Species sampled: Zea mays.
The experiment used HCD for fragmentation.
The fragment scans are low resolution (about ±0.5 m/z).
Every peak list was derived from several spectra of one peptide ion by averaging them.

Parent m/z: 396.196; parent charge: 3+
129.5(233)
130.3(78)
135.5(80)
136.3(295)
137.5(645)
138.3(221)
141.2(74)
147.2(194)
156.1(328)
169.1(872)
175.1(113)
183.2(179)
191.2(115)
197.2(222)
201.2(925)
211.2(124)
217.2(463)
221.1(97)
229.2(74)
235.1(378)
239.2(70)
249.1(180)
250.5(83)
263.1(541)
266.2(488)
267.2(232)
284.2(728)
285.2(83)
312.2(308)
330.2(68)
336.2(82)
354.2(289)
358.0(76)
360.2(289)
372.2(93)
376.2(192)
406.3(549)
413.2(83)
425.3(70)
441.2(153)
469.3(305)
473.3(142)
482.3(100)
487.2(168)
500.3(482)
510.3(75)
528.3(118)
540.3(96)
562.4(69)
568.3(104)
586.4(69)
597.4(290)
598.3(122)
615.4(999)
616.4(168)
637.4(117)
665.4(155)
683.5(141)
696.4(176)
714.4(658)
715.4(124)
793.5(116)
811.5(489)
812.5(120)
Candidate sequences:
1. FDLPVDSEHK, 99%
Chemical formula: C53H79N13O18; Stretches of unproven order: F1-D2
Peak annotations:
mz,ion
130.3,y1-NH3
147.2,y1
235.1,a2
239.2,y6+++
263.1,b2
266.2,y2-H2O
284.2,y2
358.0,y6++
376.2,b3
406.3,y7++
413.2,y3
473.3,b4
482.3,y4-H2O
500.3,y4
597.4,y5-H2O
598.3,y5-H2O iso1
615.4,y5
616.4,y5 iso1
696.4,y6-H2O
714.4,y6
715.4,y6 iso1
793.5,y7-H2O
811.5,y7
812.5,y7 iso1